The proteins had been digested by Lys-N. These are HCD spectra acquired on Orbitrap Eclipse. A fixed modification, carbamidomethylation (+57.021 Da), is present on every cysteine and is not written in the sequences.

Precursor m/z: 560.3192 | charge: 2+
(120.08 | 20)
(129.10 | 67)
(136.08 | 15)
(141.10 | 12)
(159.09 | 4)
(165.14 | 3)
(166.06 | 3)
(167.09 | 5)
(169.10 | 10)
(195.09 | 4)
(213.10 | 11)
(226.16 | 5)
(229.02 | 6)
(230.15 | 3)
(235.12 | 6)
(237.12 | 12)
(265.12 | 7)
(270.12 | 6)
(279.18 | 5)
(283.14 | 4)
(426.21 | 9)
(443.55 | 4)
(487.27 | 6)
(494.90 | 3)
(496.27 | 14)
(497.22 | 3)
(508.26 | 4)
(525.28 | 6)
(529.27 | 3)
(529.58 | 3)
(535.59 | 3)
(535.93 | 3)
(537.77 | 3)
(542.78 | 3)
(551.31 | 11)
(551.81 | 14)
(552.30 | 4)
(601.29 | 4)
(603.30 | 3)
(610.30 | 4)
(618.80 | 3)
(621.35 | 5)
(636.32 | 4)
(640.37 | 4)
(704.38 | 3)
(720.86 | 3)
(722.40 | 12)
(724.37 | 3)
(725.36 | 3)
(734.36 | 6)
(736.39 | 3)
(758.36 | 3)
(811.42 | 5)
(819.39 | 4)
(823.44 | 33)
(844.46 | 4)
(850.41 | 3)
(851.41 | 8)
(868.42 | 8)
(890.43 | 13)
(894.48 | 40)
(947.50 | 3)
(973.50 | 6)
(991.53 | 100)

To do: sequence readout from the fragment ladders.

In neutral form, the 2+ precursor at m/z 560.3192 has a mass of 1118.624 Da.

y series, C-terminal end first, starting from the mass of water plus a proton (19.018):
y? 508.26: +489.24 = an unresolved gap
y? 621.35: +113.09 = L/I
y? 722.40: +101.05 = T
y? 823.44: +101.04 = T
y? 894.48: +71.04 = A
y? 991.53: +97.05 = P
Subtract the last y ion from the whole peptide (MH+): 128.10 = K

That gives KPATTL(489.24 Da); these steps do not settle the rest. I and L are not distinguished.

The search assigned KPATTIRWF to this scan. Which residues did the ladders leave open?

489.24 = RWF (calculated 489.249)
The peptide's calculated mass is 1118.624 Da.

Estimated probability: 0.99
Fragment ions:
y3: 508.26
y4: 621.35
y5: 722.40
y6: 823.44
y7: 894.48
y8: 991.53
y8++: 496.27
b2: 226.16
y5-H2O: 704.38
y8-H2O++: 487.27
b3-H2O: 279.18
p-H2O++: 551.31
p-NH3++: 551.81
internal PA-CO: 141.10
internal PA: 169.10
internal PATTIR: 640.37
imm(F): 120.08
imm(W): 159.09